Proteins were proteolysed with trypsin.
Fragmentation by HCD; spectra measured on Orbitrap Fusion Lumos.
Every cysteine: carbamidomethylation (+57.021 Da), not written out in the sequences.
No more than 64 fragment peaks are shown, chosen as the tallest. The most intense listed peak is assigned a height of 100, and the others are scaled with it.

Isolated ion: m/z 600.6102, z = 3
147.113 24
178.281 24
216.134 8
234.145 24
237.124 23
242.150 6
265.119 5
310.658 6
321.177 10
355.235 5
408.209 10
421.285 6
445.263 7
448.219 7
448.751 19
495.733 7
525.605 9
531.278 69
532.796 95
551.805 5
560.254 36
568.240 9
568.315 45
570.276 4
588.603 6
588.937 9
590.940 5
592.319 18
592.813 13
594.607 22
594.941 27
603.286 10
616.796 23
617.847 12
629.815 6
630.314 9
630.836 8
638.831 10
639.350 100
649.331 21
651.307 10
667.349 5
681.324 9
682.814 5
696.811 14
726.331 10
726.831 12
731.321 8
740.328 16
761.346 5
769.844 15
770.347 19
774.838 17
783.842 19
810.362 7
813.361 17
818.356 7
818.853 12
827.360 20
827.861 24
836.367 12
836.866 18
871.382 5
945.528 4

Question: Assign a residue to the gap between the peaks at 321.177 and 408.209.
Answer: A residue mass of 87.032, that of serine (S), matches the observed gap of 87.032.

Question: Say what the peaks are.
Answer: y1 (147.11), y2 (234.15), y3 (321.18), y4 (408.21), y5 (568.24), y6 (681.32), y7 (810.36), b3++ (237.12), b4++ (310.66), b8++ (495.73), b9++ (560.25), b10++ (616.80), b11++ (696.81), b12++ (740.33), b13++ (783.84), b14++ (827.36), y2-H2O (216.13), y14-H2O++ (813.36), b4-NH3 (603.29), b12-H2O++ (731.32), b13-H2O++ (774.84), b14-H2O++ (818.36), b14-NH3++ (818.85), precursor-H2O+++ (594.61), precursor-NH3+++ (594.94), b14++ isotope (827.86)

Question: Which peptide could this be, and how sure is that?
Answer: RRCFPGSEEICSSSK, probability 99%